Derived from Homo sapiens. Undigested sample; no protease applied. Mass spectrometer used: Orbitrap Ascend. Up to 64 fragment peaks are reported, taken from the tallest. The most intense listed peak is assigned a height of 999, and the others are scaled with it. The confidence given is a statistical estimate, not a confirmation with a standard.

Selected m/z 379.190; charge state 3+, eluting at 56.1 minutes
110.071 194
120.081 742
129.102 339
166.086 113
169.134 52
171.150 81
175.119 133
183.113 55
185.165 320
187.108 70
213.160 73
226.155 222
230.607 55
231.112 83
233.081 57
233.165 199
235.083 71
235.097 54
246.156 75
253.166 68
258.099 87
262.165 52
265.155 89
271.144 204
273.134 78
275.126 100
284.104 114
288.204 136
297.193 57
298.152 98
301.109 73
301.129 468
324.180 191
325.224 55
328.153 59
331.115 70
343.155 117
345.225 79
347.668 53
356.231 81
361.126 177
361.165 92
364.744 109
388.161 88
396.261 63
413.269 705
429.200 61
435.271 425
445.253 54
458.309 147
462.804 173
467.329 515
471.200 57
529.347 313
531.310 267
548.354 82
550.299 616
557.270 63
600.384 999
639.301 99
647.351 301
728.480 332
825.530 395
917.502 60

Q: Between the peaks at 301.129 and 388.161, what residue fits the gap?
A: A gap of 87.032 fits serine (S), residue mass 87.032.

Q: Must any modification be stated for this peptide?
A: No, there is none to report.

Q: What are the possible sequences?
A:
1. YHSTPDRLF (prob. 0.99)

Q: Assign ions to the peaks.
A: y1 = 166.086, y3 = 435.271, y4 = 550.299, y5 = 647.351, y5++ = 324.180, b2 = 301.129, b3 = 388.161, b7++ = 429.200, b4-H2O = 471.200, a2 = 273.134, Imm-H = 110.071, Imm-F = 120.081
Probable second peptide in the scan: IVVPKAAIVAR, 3+, precursor 379.59. Ions: y1 = 175.119, b2 = 213.160, y2 = 246.156, y3 = 345.225, y4 = 458.309, y5 = 529.347, y6 = 600.384, y7 = 728.480, y8 = 825.530